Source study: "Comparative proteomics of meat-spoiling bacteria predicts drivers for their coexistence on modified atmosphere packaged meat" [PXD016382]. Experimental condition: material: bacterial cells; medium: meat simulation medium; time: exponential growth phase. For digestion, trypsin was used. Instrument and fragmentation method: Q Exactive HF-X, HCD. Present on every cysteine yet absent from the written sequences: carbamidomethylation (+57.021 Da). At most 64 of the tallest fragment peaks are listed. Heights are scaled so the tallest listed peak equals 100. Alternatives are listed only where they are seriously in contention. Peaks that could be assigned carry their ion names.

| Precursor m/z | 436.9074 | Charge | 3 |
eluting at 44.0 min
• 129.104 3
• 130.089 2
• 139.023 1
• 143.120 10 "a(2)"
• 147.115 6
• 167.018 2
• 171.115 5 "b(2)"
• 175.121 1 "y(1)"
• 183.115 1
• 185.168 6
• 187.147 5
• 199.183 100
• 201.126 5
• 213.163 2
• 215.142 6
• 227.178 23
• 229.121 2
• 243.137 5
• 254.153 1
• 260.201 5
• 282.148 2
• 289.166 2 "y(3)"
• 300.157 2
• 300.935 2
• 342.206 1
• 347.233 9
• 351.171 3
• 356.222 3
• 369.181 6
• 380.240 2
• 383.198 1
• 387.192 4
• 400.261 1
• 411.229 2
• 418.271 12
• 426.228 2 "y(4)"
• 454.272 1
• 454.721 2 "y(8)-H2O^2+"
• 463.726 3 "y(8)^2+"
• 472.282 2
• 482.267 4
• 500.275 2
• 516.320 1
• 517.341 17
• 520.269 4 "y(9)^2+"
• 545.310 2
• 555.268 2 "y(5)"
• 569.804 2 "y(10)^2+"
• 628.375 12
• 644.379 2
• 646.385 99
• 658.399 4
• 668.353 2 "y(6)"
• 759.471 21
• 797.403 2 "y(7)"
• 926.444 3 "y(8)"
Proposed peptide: AVVLEELEHGGR [90%]
Chemical formula: C56H93N17O19
Monoisotopic mass: 1307.6834 Da
Precursor mass error: +13.0 ppm
Matched intensity: 9%
Cleavages seen: 9 of 11
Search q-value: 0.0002
Protein match: S-adenosylmethionine:tRNA ribosyltransferase-isomerase (queA, A0AAW9K4V4)
Position in protein: 118-129
Observed mass: 1307.700 Da